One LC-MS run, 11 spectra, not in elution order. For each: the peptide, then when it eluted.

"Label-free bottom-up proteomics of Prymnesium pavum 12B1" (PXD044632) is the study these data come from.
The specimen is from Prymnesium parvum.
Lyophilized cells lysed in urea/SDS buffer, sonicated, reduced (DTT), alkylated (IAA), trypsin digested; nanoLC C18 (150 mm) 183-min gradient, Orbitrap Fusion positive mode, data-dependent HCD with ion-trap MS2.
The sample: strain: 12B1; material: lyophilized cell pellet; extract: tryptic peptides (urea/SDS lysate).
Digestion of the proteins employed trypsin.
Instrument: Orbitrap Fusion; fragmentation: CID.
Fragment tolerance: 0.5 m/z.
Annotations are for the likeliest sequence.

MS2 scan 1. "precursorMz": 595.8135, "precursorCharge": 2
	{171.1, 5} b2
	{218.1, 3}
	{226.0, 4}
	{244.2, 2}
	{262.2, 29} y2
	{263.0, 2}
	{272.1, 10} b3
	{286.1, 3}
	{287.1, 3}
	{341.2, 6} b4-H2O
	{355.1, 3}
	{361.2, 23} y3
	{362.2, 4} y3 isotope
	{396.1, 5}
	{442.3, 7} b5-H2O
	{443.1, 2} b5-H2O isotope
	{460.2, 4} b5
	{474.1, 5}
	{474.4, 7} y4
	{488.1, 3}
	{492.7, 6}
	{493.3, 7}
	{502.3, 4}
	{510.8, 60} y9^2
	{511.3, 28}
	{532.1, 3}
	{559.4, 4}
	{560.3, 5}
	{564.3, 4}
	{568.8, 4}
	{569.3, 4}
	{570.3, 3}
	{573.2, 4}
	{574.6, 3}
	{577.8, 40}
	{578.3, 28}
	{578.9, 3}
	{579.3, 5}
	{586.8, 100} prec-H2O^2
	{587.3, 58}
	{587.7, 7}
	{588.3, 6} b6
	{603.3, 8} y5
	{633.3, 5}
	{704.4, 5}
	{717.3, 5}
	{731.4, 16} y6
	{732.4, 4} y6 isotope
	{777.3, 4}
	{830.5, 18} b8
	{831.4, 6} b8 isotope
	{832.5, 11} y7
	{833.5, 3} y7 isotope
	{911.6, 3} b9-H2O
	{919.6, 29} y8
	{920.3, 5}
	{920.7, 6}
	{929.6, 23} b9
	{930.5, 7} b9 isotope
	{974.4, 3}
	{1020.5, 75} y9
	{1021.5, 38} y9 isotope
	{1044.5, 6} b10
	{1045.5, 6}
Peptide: AVTSTQELVDK
Est. probability: 0.99
Recorded at 39.7 min

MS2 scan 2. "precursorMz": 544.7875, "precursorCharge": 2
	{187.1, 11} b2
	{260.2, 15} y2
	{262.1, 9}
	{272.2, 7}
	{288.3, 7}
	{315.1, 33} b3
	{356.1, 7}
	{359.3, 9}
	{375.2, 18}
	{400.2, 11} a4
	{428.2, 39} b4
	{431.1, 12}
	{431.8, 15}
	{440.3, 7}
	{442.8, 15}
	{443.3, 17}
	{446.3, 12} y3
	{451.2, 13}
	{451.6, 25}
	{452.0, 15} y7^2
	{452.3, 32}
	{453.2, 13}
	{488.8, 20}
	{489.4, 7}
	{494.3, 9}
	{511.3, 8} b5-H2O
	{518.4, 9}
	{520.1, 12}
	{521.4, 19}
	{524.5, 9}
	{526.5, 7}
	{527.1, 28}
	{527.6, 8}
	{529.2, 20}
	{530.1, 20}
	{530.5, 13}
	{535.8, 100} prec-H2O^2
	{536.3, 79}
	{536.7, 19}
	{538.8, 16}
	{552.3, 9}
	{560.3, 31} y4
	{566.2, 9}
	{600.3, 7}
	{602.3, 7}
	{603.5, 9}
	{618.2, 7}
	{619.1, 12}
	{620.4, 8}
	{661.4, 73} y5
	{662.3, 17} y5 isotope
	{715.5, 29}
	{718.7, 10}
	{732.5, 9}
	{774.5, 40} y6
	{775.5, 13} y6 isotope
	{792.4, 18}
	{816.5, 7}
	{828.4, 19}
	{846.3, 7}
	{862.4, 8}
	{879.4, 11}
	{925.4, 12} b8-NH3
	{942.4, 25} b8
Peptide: ADQLTNWLK
Est. probability: 0.99
Recorded at 85.9 min

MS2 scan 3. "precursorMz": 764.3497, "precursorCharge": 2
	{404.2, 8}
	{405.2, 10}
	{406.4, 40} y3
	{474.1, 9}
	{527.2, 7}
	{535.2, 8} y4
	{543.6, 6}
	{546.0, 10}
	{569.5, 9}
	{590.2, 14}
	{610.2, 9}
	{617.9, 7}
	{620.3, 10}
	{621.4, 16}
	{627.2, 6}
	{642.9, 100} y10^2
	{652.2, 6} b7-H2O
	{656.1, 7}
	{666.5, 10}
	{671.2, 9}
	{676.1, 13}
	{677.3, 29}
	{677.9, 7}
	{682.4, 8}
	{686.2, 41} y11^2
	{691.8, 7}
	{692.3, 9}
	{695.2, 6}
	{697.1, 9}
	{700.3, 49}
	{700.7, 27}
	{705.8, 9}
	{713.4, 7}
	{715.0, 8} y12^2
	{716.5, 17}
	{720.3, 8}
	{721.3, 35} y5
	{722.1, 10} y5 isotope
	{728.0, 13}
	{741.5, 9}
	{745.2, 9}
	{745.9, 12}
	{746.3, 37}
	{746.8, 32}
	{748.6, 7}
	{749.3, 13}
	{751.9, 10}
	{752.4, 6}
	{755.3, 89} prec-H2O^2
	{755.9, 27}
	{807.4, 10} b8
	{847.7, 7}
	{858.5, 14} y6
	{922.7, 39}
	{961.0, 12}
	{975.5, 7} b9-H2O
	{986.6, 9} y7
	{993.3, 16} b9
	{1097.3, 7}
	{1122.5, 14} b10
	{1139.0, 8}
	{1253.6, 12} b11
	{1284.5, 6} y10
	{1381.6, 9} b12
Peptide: VGSPSNQHWEMQK
Est. probability: 0.99
Recorded at 38.3 min

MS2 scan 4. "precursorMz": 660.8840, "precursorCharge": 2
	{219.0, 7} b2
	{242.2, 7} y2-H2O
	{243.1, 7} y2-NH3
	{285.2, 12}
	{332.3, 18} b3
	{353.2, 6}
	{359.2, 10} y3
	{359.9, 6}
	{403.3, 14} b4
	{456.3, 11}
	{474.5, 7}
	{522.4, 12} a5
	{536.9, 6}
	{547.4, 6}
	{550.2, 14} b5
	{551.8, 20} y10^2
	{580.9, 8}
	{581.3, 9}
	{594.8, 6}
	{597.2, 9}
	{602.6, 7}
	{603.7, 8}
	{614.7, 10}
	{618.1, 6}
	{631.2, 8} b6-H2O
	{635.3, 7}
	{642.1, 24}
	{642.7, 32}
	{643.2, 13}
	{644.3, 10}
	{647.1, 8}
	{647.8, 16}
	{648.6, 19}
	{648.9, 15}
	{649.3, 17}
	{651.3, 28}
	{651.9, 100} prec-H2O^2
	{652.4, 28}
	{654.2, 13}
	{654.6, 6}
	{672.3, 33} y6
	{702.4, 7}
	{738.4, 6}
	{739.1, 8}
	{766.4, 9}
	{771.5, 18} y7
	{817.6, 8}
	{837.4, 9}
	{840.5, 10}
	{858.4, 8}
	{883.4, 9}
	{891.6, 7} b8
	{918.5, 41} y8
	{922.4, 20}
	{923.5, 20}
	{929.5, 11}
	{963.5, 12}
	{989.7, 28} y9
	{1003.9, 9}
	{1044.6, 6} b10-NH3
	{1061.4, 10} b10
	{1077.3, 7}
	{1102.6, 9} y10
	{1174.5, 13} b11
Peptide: FALAFVNQAVLK
Est. probability: 0.99
Recorded at 104.2 min

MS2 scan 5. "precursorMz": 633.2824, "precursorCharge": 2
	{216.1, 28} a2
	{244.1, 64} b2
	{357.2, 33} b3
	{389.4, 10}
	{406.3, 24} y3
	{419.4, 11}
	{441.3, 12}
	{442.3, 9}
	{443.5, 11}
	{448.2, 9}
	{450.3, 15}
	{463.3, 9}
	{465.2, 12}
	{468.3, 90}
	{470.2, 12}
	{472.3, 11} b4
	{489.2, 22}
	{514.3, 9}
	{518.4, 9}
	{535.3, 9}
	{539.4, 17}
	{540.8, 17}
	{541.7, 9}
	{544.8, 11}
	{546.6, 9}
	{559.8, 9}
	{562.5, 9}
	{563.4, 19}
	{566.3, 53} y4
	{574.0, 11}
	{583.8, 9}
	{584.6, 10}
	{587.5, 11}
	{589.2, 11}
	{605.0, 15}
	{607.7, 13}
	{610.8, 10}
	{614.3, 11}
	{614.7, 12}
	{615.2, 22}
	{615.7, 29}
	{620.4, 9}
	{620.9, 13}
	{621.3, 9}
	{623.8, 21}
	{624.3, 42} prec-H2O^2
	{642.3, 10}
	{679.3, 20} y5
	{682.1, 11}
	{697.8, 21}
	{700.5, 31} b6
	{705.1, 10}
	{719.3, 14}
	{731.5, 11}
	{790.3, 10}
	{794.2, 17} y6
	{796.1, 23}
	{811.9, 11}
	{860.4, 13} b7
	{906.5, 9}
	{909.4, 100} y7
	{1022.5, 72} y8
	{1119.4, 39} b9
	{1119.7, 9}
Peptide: GWLDDLC(cam)MQK
Est. probability: 0.99
Recorded at 98.6 min

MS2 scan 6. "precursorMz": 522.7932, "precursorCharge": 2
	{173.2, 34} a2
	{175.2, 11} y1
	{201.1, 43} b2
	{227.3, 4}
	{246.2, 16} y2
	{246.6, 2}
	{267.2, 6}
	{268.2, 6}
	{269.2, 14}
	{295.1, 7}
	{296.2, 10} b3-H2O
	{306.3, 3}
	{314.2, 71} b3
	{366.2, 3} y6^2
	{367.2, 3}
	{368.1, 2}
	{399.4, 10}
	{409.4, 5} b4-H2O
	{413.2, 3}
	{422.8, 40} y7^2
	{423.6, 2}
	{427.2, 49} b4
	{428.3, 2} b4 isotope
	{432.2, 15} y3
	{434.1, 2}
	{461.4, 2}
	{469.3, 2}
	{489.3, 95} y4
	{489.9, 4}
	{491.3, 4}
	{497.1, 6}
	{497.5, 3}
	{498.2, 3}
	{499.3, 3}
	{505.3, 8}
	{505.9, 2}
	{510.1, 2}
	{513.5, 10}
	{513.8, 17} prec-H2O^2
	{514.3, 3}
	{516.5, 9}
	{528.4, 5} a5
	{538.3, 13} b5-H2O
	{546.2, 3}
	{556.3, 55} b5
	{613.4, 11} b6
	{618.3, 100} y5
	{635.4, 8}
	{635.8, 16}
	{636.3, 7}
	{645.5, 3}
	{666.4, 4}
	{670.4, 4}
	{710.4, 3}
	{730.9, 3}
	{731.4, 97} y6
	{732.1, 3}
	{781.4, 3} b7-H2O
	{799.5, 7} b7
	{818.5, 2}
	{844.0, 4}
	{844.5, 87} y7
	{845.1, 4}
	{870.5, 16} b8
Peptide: SLLLEGWAR
Est. probability: 0.99
Recorded at 93.1 min

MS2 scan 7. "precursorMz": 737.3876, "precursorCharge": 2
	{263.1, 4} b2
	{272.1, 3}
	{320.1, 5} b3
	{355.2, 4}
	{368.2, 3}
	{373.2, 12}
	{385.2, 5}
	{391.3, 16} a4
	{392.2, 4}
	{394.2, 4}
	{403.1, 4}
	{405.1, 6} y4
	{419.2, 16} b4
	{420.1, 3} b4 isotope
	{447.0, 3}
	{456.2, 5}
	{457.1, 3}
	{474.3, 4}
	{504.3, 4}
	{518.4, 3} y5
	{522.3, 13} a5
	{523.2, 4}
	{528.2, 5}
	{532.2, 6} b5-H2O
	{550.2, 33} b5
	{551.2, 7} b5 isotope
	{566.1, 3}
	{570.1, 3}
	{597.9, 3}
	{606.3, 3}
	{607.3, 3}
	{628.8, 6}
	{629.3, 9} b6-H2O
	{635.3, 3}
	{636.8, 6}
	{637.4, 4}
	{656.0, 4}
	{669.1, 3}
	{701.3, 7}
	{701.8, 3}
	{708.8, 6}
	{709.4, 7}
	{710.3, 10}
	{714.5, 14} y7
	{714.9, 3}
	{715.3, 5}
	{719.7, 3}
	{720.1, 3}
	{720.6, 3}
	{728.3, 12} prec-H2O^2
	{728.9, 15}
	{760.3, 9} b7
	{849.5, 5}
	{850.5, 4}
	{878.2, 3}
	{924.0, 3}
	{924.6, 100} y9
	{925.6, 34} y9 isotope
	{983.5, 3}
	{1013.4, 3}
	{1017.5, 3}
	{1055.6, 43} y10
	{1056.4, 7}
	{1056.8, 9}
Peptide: FDGVMPLPVISNGK
Est. probability: 0.99
Recorded at 96.8 min

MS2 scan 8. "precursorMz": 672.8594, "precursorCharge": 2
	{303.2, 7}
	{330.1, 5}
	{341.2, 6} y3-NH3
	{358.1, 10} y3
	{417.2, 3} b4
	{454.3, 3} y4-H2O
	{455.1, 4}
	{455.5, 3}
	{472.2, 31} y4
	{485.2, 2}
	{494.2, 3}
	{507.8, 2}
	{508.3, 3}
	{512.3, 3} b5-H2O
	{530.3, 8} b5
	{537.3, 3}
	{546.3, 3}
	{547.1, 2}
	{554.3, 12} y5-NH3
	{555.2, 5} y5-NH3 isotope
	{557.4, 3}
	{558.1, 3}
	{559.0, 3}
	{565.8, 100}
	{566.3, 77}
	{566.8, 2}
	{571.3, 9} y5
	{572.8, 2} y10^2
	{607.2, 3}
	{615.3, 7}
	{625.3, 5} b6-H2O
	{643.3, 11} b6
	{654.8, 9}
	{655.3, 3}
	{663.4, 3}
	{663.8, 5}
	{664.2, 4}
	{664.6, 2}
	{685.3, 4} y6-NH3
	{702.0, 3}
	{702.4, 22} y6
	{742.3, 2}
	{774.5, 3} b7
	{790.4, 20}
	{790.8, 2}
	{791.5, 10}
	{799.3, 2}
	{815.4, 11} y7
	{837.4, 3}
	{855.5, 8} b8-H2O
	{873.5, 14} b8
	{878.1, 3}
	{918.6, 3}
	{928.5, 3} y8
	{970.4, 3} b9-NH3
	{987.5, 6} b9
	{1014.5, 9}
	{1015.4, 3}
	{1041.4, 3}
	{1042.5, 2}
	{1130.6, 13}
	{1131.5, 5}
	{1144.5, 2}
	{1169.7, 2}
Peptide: LSTDLLMVNPNK
Est. probability: 0.99
Recorded at 82.9 min

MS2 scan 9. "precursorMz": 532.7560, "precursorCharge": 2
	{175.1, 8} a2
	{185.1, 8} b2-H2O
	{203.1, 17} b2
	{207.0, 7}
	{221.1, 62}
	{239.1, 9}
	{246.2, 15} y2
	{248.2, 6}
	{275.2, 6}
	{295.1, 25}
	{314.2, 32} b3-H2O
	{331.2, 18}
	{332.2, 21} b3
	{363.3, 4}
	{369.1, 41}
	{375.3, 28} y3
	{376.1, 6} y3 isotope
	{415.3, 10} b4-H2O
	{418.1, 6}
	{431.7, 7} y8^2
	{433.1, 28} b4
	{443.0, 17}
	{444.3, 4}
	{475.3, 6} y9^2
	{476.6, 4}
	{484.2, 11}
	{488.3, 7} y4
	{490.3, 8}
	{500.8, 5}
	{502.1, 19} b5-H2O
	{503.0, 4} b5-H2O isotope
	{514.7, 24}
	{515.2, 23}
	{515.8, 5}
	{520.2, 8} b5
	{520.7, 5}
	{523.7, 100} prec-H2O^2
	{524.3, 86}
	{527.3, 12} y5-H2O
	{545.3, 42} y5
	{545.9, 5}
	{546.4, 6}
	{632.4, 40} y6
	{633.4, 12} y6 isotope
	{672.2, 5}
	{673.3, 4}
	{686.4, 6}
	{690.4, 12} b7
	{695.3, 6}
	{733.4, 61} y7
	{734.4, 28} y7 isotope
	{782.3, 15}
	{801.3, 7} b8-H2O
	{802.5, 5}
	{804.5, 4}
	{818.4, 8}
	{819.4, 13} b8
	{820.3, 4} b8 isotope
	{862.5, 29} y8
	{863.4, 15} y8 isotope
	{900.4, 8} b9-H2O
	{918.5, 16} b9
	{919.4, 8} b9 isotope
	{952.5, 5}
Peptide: DSETSGLEVK
Est. probability: 0.99
Recorded at 35.7 min

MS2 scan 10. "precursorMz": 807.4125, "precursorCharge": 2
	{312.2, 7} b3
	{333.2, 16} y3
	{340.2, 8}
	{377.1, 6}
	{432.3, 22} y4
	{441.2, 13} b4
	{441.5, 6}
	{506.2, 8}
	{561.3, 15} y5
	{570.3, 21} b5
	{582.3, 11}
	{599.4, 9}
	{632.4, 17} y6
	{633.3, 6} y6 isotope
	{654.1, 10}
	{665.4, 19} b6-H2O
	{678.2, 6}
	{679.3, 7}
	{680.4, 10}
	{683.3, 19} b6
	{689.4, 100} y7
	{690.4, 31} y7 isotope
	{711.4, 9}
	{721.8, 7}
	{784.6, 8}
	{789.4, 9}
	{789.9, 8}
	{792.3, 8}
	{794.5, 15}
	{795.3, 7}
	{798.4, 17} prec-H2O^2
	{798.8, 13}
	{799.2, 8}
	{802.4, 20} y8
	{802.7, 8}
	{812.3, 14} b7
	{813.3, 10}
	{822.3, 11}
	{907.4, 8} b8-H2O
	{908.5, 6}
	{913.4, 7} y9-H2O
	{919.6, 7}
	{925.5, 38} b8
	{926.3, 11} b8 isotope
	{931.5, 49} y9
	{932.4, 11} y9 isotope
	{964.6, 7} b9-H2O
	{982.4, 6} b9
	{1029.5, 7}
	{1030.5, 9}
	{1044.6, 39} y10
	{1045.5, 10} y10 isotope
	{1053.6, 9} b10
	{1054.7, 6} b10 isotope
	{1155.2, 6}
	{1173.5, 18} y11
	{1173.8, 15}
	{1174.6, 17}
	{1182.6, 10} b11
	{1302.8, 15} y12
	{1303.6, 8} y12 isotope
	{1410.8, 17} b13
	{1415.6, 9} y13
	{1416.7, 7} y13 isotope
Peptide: TPLEELEIGAEVEGK
Est. probability: 0.99
Recorded at 95.6 min

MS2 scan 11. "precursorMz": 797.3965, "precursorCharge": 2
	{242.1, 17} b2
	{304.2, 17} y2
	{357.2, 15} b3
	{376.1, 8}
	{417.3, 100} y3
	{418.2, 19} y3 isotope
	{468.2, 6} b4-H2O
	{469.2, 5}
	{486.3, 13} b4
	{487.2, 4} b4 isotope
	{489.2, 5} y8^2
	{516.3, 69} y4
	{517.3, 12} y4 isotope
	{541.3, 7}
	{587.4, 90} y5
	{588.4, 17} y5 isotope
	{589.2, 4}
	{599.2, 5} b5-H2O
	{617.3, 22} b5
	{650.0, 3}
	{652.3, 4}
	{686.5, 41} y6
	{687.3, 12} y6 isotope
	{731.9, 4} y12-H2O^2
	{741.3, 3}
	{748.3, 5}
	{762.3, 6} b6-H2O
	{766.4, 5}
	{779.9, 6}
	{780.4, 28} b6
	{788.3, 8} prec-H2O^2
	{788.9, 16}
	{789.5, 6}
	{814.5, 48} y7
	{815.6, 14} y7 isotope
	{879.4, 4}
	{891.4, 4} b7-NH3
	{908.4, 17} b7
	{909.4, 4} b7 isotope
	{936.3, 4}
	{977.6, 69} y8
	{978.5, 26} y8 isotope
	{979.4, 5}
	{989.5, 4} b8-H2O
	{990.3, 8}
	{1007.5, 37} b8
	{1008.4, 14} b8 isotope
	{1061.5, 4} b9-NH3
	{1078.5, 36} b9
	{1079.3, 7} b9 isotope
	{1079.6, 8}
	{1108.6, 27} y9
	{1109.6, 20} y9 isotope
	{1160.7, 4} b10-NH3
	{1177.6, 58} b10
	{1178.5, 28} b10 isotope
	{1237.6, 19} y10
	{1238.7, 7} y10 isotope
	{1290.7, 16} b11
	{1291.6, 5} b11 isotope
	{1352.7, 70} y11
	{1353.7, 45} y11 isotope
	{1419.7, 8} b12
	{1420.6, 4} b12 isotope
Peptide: LQDEMYQVAVLER
Est. probability: 0.99
Recorded at 88.6 min